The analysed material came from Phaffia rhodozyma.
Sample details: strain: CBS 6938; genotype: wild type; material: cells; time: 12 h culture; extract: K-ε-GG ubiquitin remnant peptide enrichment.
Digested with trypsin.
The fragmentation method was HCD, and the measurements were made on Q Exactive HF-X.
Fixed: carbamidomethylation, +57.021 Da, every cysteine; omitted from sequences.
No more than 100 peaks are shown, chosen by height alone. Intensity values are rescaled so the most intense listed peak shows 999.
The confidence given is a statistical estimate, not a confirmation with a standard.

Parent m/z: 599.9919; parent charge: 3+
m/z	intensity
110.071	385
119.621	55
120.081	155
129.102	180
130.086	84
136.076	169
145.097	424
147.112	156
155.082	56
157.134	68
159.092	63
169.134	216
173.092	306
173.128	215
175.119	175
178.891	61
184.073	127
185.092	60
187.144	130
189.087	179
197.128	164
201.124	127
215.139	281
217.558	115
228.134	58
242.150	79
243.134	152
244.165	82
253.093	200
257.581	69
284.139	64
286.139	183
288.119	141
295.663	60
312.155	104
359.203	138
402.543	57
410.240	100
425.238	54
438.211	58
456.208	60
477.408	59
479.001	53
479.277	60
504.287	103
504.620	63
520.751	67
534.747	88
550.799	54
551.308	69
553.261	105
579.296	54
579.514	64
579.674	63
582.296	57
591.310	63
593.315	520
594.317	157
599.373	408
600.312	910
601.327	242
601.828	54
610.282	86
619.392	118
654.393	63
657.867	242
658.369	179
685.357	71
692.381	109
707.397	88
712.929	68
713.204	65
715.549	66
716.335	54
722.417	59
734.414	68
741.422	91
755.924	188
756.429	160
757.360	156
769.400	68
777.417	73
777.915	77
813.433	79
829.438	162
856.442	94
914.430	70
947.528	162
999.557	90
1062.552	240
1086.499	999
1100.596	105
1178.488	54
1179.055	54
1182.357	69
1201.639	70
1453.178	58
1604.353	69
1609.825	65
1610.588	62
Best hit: TADPVLTSAIHVPHPSR
Reliability: 99%
Modified residues: none
Explained intensity: 31%
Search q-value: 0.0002
From protein: Phospholipase (A0A0F7SX15)
Protein positions: 321-337
Peak assignments: 110.071 = H immonium | 145.097 = a2+ | 155.082 = b2-H2O+ | 173.092 = b2+ | 175.119 = y1+ | 288.119 = b3+ | 312.155 = internal-DPV | 359.203 = y3+ | 425.238 = internal-DPVL | 504.287 = y14+++ | 504.620 = y14+++ M+1 | 550.799 = y10++ | 593.315 = y5+ | 594.317 = y5+ M+1 | 657.867 = y12++ | 658.369 = y12++ M+1 | 692.381 = y6+ | 707.397 = y13++ | 755.924 = y14++ | 756.429 = y14++ M+1 | 813.433 = y15++ | 829.438 = y7+ | 856.442 = b9+ | 1100.596 = y10+ | 1201.639 = y11+
Apparently also in the isolation window: HDNVDFAIIR (2+, m/z 600.31): 253.093 = b2+ | 619.392 = y5+ | 734.414 = y6+ | 947.528 = y8+ | 1062.552 = y9+